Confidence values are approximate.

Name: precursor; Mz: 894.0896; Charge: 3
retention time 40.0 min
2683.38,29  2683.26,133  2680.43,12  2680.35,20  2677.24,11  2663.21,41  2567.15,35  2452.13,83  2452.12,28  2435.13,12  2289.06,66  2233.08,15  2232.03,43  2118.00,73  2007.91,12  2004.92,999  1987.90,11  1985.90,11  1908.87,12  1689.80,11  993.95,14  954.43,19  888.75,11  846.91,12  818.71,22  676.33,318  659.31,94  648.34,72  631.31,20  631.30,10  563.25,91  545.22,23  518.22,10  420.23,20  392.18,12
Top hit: IDYGNIPGC[+57.0215]TYC[+57.0215]HPEVASVGLTEK
Probability: 90%
Modified residues: carbamidomethylation on C9 and carbamidomethylation on C12
Monoisotopic mass: 2679.2309 Da
Share of listed intensity explained: 78%
Bonds covered: 7 of 23
Protein: Dihydrolipoyl dehydrogenase (lpdA, A0A3M7TG06)
Species: Chryseobacterium nematophagum
Residues the ladder does not order: G8-K24
Matched peaks: 392.18 -> b3; 563.25 -> b5; 648.34 -> a6; 659.31 -> b6-NH3; 676.33 -> b6; 954.43 -> y17 2+; 993.95 -> y18-H2O 2+; 1987.90 -> y18-NH3; 2004.92 -> y18; 2118.00 -> y19; 2232.03 -> y20; 2289.06 -> y21; 2452.12 -> y22; 2567.15 -> y23

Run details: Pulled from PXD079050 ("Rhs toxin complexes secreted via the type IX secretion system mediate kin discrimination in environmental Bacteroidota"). The sample derives from Chryseobacterium nematophagum. Sample details: material: culture supernatant (secreted proteins); genotype: wild type; time: overnight culture; extract: TCA precipitation. The peptides result from digestion with trypsin. Acquisition instrument: timsTOF HT.